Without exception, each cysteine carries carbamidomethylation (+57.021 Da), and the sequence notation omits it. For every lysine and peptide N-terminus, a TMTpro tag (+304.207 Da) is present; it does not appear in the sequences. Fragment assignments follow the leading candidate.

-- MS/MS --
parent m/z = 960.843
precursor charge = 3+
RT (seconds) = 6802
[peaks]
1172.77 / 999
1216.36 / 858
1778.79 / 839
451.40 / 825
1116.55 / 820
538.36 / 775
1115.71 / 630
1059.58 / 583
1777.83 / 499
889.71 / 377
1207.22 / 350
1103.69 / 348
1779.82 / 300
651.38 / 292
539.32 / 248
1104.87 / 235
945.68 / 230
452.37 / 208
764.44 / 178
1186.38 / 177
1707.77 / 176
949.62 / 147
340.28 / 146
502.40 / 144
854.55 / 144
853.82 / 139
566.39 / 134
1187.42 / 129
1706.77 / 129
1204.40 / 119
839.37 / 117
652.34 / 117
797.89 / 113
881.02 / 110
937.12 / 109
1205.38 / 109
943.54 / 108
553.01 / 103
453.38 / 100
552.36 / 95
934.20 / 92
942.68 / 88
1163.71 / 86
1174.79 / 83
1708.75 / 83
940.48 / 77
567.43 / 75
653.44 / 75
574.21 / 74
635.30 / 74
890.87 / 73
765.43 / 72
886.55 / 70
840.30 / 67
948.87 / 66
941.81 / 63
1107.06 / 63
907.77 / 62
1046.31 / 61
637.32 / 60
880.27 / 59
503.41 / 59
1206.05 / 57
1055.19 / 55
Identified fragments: {"451.40": "y1 +K", "538.36": "y2 +S", "651.38": "y3 +L", "764.44": "y4 +I", "1103.69": "y7 +PEI", "552.36": "y7 2+", "1174.79": "y8 +A", "839.37": "y12 2+", "1204.40": "b7", "1706.77": "b11", "853.82": "b11 2+", "1777.83": "b12 +A", "889.71": "b12 2+", "1115.71": "b16 2+", "574.21": "b2-H2O", "452.37": "y1 M+1", "539.32": "y2 M+1", "652.34": "y3 M+1", "765.43": "y4 M+1", "1104.87": "y7 M+1", "1205.38": "b7 M+1"}
Assignment: TWTLCGT[+79.9663]PEYLAPEIILSK (prob. 0.55); else TWT[+79.9663]LCGTPEYLAPEIILSK (prob. 0.30); else T[+79.9663]WTLCGTPEYLAPEIILSK (prob. 0.10)
Neutral mass: 2879.507 Da

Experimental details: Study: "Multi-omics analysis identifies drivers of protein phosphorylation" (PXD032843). Sample: Mus musculus. Sample details: strain: Collaborative Cross strains (mixed in multiplex); material: kidney; treatment: fasted 6 hours; extract: Fe-NTA phosphopeptide enrichment; multiplexed samples: male and female mice of 58 Collaborative Cross strains plus pooled reference. Protein digestion was performed with Lys-C. Ions fragmented via CID. MS2 resolution: low (0.5 m/z tolerance).